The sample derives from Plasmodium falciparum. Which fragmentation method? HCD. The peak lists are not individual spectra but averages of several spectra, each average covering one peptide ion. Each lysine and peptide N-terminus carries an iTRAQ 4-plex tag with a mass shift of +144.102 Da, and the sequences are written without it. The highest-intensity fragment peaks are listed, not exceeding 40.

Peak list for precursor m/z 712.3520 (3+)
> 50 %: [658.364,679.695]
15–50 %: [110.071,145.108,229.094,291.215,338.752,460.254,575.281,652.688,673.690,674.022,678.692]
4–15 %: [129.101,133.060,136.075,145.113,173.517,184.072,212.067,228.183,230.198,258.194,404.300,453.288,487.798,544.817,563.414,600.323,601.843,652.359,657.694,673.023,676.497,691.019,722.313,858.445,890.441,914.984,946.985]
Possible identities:
#1 ISDDM(ox)LNNS(ph)NDIKK - 99%
Modifications: oxidation on M5 and phosphorylation on S9 | Chemical formula: C77[13C]9H148N22[15N]3O33PS | Intensity explained: 53% | Order not fixed by the main ion series: S2-D3, L6-S9, N10-D11
Labelled peaks:
145.108: tag ion
229.094: int. NN
230.198: a1
258.194: b1
291.215: y1
338.752: y3++
453.288: y5++
460.254: b3
487.798: y6-H3PO4++
544.817: y7-H3PO4++
563.414: y2
575.281: b4
601.843: y8-H3PO4++
676.497: y3
679.695: p-H3PO4+++
691.019: p-CH4SO+++
722.313: b5
890.441: y13-H3PO4++